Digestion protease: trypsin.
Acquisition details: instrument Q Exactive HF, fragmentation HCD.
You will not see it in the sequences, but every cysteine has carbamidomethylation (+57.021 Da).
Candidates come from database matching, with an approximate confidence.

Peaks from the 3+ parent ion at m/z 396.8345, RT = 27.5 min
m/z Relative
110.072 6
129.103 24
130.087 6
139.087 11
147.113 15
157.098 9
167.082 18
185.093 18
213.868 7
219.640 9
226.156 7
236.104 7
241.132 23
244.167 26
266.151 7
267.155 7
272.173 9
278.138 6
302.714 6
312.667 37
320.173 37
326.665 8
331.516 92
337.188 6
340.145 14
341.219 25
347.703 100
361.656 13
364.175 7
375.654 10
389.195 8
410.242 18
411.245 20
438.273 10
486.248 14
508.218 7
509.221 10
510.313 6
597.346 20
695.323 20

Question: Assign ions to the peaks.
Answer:
mz,ion
147.113,y1+
244.167,y2+
341.219,y3+
438.273,y4+
219.640,y4++
320.173,b2+
129.103,y1-H2O+
130.087,y1-NH3+
226.156,y2-H2O+
389.195,b3-H3PO4+
486.248,b4-H3PO4+
375.654,b6-H3PO4++
364.175,parent-H3PO4+++

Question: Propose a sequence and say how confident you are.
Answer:
1. RYS(ph)PS(ph)PPPK, near certain

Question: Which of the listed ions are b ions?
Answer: b2.

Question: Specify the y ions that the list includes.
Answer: y1, y2, y3 and y4.